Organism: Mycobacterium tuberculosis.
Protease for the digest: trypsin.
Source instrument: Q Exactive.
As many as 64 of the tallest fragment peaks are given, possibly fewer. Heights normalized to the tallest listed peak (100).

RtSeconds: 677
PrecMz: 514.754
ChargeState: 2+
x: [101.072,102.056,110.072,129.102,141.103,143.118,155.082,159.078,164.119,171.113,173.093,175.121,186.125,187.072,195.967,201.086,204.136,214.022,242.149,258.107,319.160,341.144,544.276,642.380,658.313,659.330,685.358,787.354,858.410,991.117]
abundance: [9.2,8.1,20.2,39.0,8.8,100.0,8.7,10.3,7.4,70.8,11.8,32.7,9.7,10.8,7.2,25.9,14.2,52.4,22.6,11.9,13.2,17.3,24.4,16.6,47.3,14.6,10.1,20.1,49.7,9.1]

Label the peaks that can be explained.
102.056 E immonium
129.102 y1-H2O+
143.118 a2+
155.082 int(GP)
159.078 int(EG-CO)
171.113 b2+
173.093 int(AE-CO)
186.125 y2-H2O+
187.072 int(EG)
201.086 int(AE)
204.136 y2+
242.149 b3+
258.107 int(AEG)
319.160 y3+
341.144 int(EGGP)
544.276 y6+
658.313 y8+
787.354 y9+
858.410 y10+

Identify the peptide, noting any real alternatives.
* AVAEGGPGADGK	confident, 99%

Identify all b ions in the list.
b2 and b3.

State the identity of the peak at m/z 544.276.
The m/z 544.276 peak is y6+, meaning the last 6 residues (PGADGK), charge 1+.